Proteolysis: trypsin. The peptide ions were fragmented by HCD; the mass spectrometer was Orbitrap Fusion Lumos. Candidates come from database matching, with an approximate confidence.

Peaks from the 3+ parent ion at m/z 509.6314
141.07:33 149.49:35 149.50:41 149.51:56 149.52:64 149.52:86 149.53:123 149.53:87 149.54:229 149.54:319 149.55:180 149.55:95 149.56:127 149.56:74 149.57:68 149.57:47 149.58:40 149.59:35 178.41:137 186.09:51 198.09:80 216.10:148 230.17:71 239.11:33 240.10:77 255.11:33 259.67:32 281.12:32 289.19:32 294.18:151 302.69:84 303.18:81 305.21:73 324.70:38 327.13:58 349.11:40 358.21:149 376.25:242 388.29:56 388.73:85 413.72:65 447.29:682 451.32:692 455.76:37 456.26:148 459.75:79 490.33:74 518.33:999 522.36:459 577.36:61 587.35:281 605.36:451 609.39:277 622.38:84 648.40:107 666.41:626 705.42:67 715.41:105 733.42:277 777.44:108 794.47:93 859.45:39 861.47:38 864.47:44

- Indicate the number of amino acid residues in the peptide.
  Residue count: 10.

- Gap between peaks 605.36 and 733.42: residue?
  The interval measures 128.06 and matches glutamine (Q), residue mass 128.06.

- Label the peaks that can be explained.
  451.32 is y1 +K(tmtpro), 522.36 is y2 +A, 609.39 is y3 +S, 666.41 is y4 +G, 794.47 is y5 +Q, 376.25 is b1 +(tmtpro)-A, 447.29 is b2 +A, 518.33 is b3 +A, 605.36 is b4 +S, 733.42 is b5 +Q, 861.47 is b6 +Q, 648.40 is y4-H2O, 324.70 is y4-H2O^2, 777.44 is y5-NH3, 388.73 is y5-H2O^2, 587.35 is b4-H2O, 715.41 is b5-H2O, 490.33 is a3, 577.36 is a4, 705.42 is a5, 186.09 is int QG, 198.09 is int SQ-H2O, 216.10 is int SQ, 305.21 is intact tag

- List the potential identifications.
  (tmtpro)-AAASQQGSAK(tmtpro) [near certain]

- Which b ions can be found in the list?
  b1, b2, b3, b4, b5 and b6.